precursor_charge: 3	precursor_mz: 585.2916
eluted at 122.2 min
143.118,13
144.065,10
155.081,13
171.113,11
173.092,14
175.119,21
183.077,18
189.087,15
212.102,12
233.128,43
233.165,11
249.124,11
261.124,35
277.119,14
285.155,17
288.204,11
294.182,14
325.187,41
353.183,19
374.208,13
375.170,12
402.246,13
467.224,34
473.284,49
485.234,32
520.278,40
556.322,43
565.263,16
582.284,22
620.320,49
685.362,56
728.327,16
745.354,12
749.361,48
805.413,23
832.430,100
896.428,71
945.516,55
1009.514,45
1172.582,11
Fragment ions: internal GL-CO 143.118; internal GL 171.113; a2+ 173.092; y1+ 175.119; b2-H2O+ 183.077; internal NP 212.102; internal PY-CO 233.128; internal FE-CO 249.124; internal PY 261.124; internal FE 277.119; internal GLN 285.155; y2+ 288.204; internal LNP 325.187; b4-H2O+ 353.183; internal PYL 374.208; y3+ 402.246; b5-H2O+ 467.224; y4+ 473.284; b5+ 485.234; y5-CH4SO+ 556.322; b6-NH3+ 565.263; b6+ 582.284; y5+ 620.320; y6-CH4SO+ 685.362; b7-NH3+ 728.327; b7+ 745.354; y6+ 749.361; y7-CH4SO+ 832.430; y7+ 896.428; y8-CH4SO+ 945.516; y8+ 1009.514; y9+ 1172.582
Best candidate: EAGLNPYLFEM[+15.9949]ANIR
Conf.: high
Close rivals: none
Modifications: oxidation on M11
Matched intensity: 87%
Cleavages seen: 10 of 14
Residues whose order the peaks leave open: E1-N5

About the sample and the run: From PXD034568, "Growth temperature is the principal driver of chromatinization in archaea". Experimental condition: organism: Methanomassiliicoccus luminyensis; strain: DSM 25720; material: cells; extract: whole cell extract; time: 10 days growth. Enzymatic digestion was performed using trypsin. The instrument was Q Exactive, and the fragmentation method was HCD.